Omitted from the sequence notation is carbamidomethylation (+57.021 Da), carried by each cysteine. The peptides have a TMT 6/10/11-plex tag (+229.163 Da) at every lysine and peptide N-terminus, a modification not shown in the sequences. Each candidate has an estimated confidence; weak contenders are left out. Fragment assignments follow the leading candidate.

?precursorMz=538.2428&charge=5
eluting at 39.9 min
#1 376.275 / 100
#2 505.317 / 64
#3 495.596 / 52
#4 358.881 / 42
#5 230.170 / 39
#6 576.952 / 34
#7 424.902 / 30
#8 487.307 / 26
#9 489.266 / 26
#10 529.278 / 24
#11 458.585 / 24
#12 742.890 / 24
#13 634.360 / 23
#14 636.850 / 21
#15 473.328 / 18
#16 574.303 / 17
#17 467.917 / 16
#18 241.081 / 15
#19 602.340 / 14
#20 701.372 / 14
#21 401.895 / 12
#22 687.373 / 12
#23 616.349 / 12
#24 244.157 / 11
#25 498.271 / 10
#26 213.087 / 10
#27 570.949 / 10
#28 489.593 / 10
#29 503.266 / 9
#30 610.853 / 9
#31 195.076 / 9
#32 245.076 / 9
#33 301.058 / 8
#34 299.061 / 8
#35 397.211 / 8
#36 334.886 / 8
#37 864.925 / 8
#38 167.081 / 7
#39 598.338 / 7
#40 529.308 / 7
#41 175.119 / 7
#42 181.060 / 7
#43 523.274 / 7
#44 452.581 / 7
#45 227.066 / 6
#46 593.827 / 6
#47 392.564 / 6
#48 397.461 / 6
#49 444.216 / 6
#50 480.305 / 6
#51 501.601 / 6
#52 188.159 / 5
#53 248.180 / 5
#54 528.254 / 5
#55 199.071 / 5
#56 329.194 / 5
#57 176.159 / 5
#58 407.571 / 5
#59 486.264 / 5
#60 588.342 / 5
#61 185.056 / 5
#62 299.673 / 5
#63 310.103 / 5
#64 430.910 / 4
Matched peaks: 376.275: y1 | 505.317: y2 | 634.360: y3 | 480.305: b4++ | 358.881: b5+++ | 602.340: b6++ | 401.895: b6+++ | 487.307: y2-H2O | 244.157: y2-H2O++ | 616.349: y3-H2O | 529.308: b5-NH3++ | 593.827: b6-NH3++ | 636.850: b7-H3PO4++ | 701.372: b8-H3PO4++ | 230.170: whole tag
Putative IDs: {"KRSEDES[+79.9663]ET[+79.9663]EDEEEK": "confident"}
Molecular formula: C95[13C]12H176N23[15N]3O49P2; Theoretical neutral mass: 2686.1868 Da; Precursor mass error: -3.4 ppm; Explained intensity: 42%; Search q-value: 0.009

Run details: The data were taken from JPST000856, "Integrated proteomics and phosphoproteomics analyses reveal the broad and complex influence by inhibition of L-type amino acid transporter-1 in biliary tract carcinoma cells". Species of origin: Homo sapiens. Protein digestion was performed with trypsin. Instrument = Q Exactive.